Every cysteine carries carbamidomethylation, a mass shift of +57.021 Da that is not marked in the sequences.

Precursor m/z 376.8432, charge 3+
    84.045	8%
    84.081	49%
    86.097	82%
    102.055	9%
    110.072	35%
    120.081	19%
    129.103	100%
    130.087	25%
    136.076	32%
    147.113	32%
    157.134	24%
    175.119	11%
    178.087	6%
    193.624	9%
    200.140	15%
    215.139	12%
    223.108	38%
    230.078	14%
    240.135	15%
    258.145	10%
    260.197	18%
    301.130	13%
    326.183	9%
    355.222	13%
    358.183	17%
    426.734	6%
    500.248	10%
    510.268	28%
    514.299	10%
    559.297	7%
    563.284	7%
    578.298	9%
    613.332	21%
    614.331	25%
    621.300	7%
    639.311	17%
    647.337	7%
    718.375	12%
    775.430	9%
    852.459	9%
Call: unknown
Measured neutral mass: 1127.508 Da

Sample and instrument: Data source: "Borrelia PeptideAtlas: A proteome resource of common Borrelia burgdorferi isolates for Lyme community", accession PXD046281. The analysed material came from Borreliella burgdorferi.